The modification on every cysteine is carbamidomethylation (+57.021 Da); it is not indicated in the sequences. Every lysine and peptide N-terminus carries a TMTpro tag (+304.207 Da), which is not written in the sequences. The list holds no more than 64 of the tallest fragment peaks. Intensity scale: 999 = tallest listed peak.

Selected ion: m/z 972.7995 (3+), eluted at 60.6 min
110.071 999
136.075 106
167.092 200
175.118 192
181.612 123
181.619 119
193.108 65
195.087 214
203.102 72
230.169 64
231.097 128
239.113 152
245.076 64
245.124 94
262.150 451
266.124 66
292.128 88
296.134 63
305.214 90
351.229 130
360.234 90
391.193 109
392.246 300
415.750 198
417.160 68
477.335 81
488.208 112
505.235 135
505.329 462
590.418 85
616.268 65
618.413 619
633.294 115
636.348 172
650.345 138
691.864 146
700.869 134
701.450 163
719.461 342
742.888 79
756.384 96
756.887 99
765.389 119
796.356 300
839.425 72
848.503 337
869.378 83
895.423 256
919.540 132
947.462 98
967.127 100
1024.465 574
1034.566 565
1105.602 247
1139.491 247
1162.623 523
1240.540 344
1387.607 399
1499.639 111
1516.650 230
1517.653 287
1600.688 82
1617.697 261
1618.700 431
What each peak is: [(175.118, "y1 +R"), (262.150, "y2 +S"), (391.193, "y3 +E"), (505.235, "y4 +N"), (633.294, "y5 +Q"), (796.356, "y6 +Y"), (895.423, "y7 +V"), (1024.465, "y8 +E"), (1139.491, "y9 +D"), (1240.540, "y10 +T"), (1387.607, "y11 +F"), (1516.650, "y12 +E"), (1617.697, "y13 +T"), (392.246, "b1 +S"), (505.329, "b2 +L"), (618.413, "b3 +L"), (719.461, "b4 +T"), (848.503, "b5 +E"), (919.540, "b6 +A"), (1034.566, "b7 +D"), (1105.602, "b8 +A"), (1162.623, "b9 +G"), (650.345, "b10 2+ +H"), (700.869, "b11 2+ +T"), (765.389, "b12 2+ +E"), (245.124, "y2-NH3"), (488.208, "y4-NH3"), (616.268, "y5-NH3"), (701.450, "b4-H2O"), (691.864, "b11-H2O 2+"), (756.384, "b12-H2O 2+"), (477.335, "a2"), (590.418, "a3"), (967.127, "parent-NH3 3+"), (167.092, "internal-GH-CO"), (195.087, "internal-GH"), (203.102, "internal-TE-CO"), (231.097, "internal-TE"), (239.113, "internal-HT"), (245.076, "internal-DE"), (266.124, "internal-AGH"), (292.128, "internal-YQ"), (296.134, "internal-GHT"), (417.160, "internal-TEAD"), (110.071, "imm. H"), (136.075, "imm. Y"), (305.214, "tag ion"), (756.887, "b12-H2O 2+ 13C"), (1517.653, "y12 13C"), (1618.700, "y13 13C")]
Leading candidate: SLLTEADAGHTEFTDEVYQNESR (99%)
Calculated monoisotopic mass: 2915.3746 Da; Intensity explained: 89%; Bond coverage: 22 of 22; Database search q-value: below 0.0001; Neutral mass: 2915.377 Da

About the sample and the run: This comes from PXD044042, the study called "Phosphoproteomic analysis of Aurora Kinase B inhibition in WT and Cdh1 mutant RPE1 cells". The sample is from Homo sapiens. The sample: strain: RPE1; material: cells; tmt mix: wild type and Cdh1 mutant, barasertib and untreated. The digest was prepared with trypsin. Which instrument and fragmentation? Orbitrap Eclipse and HCD.